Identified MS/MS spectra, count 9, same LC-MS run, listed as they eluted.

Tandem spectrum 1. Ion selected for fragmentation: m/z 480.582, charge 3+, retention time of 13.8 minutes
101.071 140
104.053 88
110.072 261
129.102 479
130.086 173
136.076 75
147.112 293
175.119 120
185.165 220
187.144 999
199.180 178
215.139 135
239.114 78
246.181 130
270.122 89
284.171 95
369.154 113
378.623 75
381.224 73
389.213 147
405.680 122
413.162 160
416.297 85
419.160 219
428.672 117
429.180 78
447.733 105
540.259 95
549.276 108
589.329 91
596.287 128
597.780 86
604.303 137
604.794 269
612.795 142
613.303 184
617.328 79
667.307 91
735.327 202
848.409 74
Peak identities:
y1 +K: 147.112
y2 +V: 246.181
y6: 617.328
y10++: 549.276
b10++: 540.259
b11++ +D: 597.780
y1-H2O: 129.102
y1-NH3: 130.086
y11-H2O++: 604.794
immonium Q: 101.071
immonium H: 110.072
Peptide: RGEEHTLGQADVK (high)
PTMs: none | Elemental formula: C59H98N20O22 | Calculated mass: 1438.7165 Da | Intensity explained: 32% | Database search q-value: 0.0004 | Source protein: Lamin-B receptor (A0A7M7QEI7) | Residues: 38-50

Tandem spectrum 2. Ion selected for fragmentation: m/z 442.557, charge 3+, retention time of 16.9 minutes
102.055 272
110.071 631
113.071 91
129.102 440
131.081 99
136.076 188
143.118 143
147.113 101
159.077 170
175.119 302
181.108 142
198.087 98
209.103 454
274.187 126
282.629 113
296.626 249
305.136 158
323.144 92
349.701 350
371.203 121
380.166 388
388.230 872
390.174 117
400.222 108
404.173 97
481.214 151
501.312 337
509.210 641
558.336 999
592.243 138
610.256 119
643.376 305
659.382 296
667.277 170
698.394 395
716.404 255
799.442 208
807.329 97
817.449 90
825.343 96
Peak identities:
y1 +R: 175.119
y2 +V: 274.187
y3 +N: 388.230
y4 +I: 501.312
y5 +G: 558.336
y6 +T: 659.382
y7 +G: 716.404
y8 +T: 817.449
b2 +HA: 209.103
b3 +N: 323.144
b4 +G: 380.166
b5 +E: 509.210
b6 +T: 610.256
b7 +G: 667.277
b9 +TG: 825.343
y3-NH3: 371.203
y7-H2O: 698.394
y7-H2O++: 349.701
y8-H2O: 799.442
y8-H2O++: 400.222
b3-H2O: 305.136
b6-H2O: 592.243
b6-H2O++: 296.626
b9-H2O: 807.329
b9-H2O++: 404.173
a2: 181.108
a5: 481.214
internal TG-CO: 131.081
internal TG: 159.077
immonium E: 102.055
immonium H: 110.071
Peptide: HANGETGTGINVR (very high)
PTMs: none | Elemental formula: C53H88N20O20 | Calculated mass: 1324.6484 Da | Intensity explained: 84% | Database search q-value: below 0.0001 | Source protein: T-complex protein 1 subunit delta (100118805, A0A7M7G3I7) | Residues: 474-486

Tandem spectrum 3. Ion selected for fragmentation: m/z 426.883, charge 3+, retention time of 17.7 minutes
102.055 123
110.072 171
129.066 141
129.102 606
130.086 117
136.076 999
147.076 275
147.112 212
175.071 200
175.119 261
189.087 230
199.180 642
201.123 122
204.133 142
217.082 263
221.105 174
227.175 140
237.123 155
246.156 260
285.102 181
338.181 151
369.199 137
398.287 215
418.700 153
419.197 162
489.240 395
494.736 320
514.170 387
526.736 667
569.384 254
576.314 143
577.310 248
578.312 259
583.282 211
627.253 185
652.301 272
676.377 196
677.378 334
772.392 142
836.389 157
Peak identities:
y1 +K: 147.112
y2 +G: 204.133
y7: 836.389
y7++: 418.700
y9++ +SE: 526.736
y10++ +L: 583.282
b2 +LL: 227.175
y1-H2O: 129.102
y1-NH3: 130.086
y7-CH4SO: 772.392
y9-CH4SO++: 494.736
a2: 199.180
immonium E: 102.055
Peptide: LLSEAEM[Oxidation]REGK (very high)
PTMs: oxidation on M7 | Elemental formula: C52H91N15O20S | Calculated mass: 1277.6286 Da | Intensity explained: 35% | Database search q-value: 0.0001 | Source protein: Cuticle protein 6 (A0A7M7HEC3) | Residues: 109-119
Apparently also in the isolation window: M[Oxidation]HNDIYNEAR (3+, m/z 426.86): y1 175.119, y2 246.156, b2 285.102, y4 489.240, b4 514.170, b5 627.253, y5 652.301

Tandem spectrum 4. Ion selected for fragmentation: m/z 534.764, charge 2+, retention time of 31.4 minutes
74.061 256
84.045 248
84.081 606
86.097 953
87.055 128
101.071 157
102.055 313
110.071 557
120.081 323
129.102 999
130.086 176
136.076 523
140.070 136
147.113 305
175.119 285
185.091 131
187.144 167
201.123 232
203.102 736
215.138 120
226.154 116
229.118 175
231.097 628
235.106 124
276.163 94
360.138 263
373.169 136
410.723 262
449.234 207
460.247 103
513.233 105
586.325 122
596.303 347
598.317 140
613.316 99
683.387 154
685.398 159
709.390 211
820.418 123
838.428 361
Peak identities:
y1 +K: 147.113
y4 +SNT: 449.234
y5 +F: 596.303
y6 +I: 709.390
y7 +E: 838.428
b2 +TE: 231.097
b3 +E: 360.138
y1-H2O: 129.102
y1-NH3: 130.086
y7-H2O: 820.418
a1: 74.061
a2: 203.102
internal FS: 235.106
immonium E-H2O: 84.045
immonium K-NH3: 84.081
immonium L/I: 86.097
immonium N: 87.055
immonium E: 102.055
immonium F: 120.081
Peptide: TEEIFSNTK (very high)
PTMs: none | Elemental formula: C46H73N11O18 | Calculated mass: 1067.5135 Da | Intensity explained: 65% | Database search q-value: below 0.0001

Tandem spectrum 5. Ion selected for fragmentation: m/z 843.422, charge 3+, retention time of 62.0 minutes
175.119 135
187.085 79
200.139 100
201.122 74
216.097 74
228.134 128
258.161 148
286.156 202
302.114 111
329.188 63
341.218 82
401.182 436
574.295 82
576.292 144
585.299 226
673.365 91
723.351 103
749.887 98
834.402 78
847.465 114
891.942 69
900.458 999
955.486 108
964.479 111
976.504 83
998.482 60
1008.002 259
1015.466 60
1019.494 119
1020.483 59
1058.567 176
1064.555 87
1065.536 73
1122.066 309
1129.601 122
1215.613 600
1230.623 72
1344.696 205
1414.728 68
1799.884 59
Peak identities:
y1 +R: 175.119
y4 +C[Carbamidomethyl]LQ: 576.292
y8: 1019.494
y10 +PV: 1215.613
y17++: 900.458
y18++ +Q: 964.479
y19++ +S: 1008.002
y21++ +DI: 1122.066
b2 +VW: 286.156
b3 +D: 401.182
y17-NH3++: 891.942
y18-H2O++: 955.486
a2: 258.161
internal AK: 200.139
internal IS: 201.122
internal SQ: 216.097
internal WD: 302.114
Peptide: VWDISQPGGSSAKPVSQLDC[Carbamidomethyl]LQR (high)
PTMs: carbamidomethylation on C20 | Elemental formula: C108H174N32O36S | Calculated mass: 2527.2489 Da | Intensity explained: 64% | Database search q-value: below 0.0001 | Source protein: Groucho/TLE N-terminal Q-rich domain-containing protein (A0A7M7G2N1) | Residues: 542-564

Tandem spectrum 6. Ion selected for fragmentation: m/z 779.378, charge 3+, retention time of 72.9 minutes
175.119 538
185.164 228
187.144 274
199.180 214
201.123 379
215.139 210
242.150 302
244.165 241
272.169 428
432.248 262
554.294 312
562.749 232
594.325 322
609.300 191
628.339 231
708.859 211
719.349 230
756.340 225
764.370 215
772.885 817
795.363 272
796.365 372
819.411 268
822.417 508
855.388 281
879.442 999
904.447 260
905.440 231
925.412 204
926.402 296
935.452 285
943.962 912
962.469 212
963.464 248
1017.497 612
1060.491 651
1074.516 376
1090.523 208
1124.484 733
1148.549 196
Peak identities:
y1 +R: 175.119
y10++: 594.325
y12++ +ND: 708.859
y13++ +Q: 772.885
y14++ +V: 822.417
y15++ +N: 879.442
y16++ +E: 943.962
y17++ +F: 1017.497
y18++ +N: 1074.516
y13-NH3++: 764.370
y16-NH3++: 935.452
Peptide: TSNFENVQNDVSGLREELER (high)
PTMs: none | Elemental formula: C96H154N30O38 | Calculated mass: 2335.1040 Da | Intensity explained: 41% | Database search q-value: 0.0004 | Source protein: Uncharacterized protein (100677881, A0A7M7GDD0) | Residues: 267-286

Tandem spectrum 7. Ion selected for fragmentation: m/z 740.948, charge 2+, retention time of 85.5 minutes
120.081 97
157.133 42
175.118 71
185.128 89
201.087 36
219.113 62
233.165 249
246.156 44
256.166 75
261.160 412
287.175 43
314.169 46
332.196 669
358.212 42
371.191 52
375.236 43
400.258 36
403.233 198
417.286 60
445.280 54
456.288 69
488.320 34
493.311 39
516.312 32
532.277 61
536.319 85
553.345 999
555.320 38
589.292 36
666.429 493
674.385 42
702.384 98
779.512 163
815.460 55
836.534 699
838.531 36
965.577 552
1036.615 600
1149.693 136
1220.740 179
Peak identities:
y1 +R: 175.118
y2 +A: 246.156
y4 +PI: 456.288
y5 +P: 553.345
y6 +L: 666.429
y7 +I: 779.512
y8 +G: 836.534
y9 +E: 965.577
y10 +A: 1036.615
y11 +L: 1149.693
y12 +A: 1220.740
b2 +IF: 261.160
b3 +A: 332.196
b4 +L: 445.280
b5 +A: 516.312
b7 +EG: 702.384
b8 +I: 815.460
y5-NH3: 536.319
a2: 233.165
a4: 417.286
a5: 488.320
a7: 674.385
internal AL-CO: 157.133
internal AL: 185.128
internal AE: 201.087
internal FA: 219.113
internal ALA: 256.166
internal LAE: 314.169
internal LAEG: 371.191
internal FALA: 403.233
immonium F: 120.081
Peptide: IFALAEGILPPIAR (very high)
PTMs: none | Elemental formula: C71H117N17O17 | Calculated mass: 1479.8813 Da | Intensity explained: 95% | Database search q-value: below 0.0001 | Source protein: Uncharacterized protein (A0A7M7Q3P4) | Residues: 851-864

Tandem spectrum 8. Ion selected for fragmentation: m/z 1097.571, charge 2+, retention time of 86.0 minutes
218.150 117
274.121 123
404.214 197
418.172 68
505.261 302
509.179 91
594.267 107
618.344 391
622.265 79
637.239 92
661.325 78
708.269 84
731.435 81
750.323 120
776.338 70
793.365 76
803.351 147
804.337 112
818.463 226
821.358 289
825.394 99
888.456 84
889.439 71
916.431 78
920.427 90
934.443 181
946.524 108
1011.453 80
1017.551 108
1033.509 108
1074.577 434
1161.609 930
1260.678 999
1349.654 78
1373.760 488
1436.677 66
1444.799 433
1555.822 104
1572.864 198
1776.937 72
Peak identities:
y2 +AK: 218.150
y4 +GE: 404.214
y5 +T: 505.261
y6 +L: 618.344
y7 +I: 731.435
y8 +S: 818.463
y9 +Q: 946.524
y10 +A: 1017.551
y11 +G: 1074.577
y12 +S: 1161.609
y13 +V: 1260.678
y14 +I: 1373.760
y15 +A: 1444.799
y16 +Q: 1572.864
y18 +GF: 1776.937
b2 +LC[Carbamidomethyl]: 274.121
b4 +GS: 418.172
b6 +GF: 622.265
b7 +Q: 750.323
b8 +A: 821.358
b9 +I: 934.443
b10 +V: 1033.509
y16-NH3: 1555.822
b8-H2O: 803.351
b8-NH3: 804.337
b9-H2O: 916.431
a6: 594.267
a8: 793.365
Peptide: LC[Carbamidomethyl]GSGFQAIVSGAQSILTGEAK (high)
PTMs: carbamidomethylation on C2 | Elemental formula: C94H156N26O32S | Calculated mass: 2193.1100 Da | Intensity explained: 87% | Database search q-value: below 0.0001 | Source protein: Uncharacterized protein (100115937, A0A7M7GG25) | Residues: 93-114

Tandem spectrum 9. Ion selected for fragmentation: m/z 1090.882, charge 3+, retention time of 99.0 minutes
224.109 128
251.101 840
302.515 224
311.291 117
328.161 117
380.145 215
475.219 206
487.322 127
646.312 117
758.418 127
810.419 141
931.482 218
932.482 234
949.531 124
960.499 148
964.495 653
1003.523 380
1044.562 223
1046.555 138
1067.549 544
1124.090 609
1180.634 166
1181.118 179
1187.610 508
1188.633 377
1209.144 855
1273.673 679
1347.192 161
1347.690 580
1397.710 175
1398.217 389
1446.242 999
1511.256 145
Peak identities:
y4: 487.322
y9: 1003.523
y11 +PS: 1187.610
y14++ +ERF: 810.419
y18++: 1067.549
y19++ +I: 1124.090
y20++ +L: 1180.634
y21++ +G: 1209.144
y22++ +E: 1273.673
y23++ +F: 1347.192
y24++ +T: 1397.710
y25++ +P: 1446.242
y25+++: 964.495
b2 +SY: 251.101
b3 +E: 380.145
internal EPTF: 475.219
y24++ isotope: 1398.217
Peptide: SYEPTFEGLIQSWIERFPSSNVSENLLK (high)
PTMs: none | Elemental formula: C149H224N36O47 | Calculated mass: 3269.6245 Da | Intensity explained: 71% | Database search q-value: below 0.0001 | Source protein: Dipeptidyl peptidase 3 (100117644, A0A7M7H393) | Residues: 738-765

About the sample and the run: The sample was obtained from Nasonia vitripennis. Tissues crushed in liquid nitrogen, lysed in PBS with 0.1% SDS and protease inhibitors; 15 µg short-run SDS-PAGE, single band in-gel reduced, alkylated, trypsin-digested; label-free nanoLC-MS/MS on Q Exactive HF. Cleaved with trypsin. Instrument for these spectra: Q Exactive HF.